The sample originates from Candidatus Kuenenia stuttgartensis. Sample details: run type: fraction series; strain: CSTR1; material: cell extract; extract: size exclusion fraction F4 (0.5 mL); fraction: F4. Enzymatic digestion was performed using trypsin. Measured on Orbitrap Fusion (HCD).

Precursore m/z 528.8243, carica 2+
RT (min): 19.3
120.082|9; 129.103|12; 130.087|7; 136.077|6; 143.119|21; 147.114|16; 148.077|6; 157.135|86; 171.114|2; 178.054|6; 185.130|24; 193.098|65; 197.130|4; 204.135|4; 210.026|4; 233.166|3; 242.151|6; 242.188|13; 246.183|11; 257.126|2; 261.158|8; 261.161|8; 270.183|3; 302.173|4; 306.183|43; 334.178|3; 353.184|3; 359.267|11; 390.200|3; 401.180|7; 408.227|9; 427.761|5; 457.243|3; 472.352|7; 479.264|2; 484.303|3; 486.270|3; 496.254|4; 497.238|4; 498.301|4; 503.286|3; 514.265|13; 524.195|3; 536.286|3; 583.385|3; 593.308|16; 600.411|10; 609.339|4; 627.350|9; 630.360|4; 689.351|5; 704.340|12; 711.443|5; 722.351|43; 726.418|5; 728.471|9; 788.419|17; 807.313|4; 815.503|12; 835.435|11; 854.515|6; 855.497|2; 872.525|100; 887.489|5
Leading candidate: ALGSQQIIVK, probability 99%
Modified residues: none
Chemical formula: C47H85N13O14
Monoisotopic mass: 1055.6339 Da
Intensity explained: 49%
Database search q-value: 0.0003
Organism: Kuenenia stuttgartiensis
Peptide ends: one end was not made by the enzyme
Order not fixed by the main ion series: A1-L2
Fragment annotation:
| m/z | ion |
|---|---|
| 147.114 | y1 |
| 246.183 | y2 |
| 359.267 | y3 |
| 472.352 | y4 |
| 600.411 | y5 |
| 728.471 | y6 |
| 815.503 | y7 |
| 872.525 | y8 |
| 185.130 | b2 |
| 242.151 | b3 |
| 457.243 | b5 |
| 129.103 | y1-H2O |
| 130.087 | y1-NH3 |
| 583.385 | y5-NH3 |
| 711.443 | y6-NH3 |
| 854.515 | y8-H2O |
| 855.497 | y8-NH3 |
| 427.761 | y8-H2O^2 |
| 484.303 | y9-H2O^2 |
| 157.135 | a2 |
| 143.119 | LG-CO internal |
| 171.114 | LG internal |
| 257.126 | QQ internal |
| 401.180 | GSQQ internal |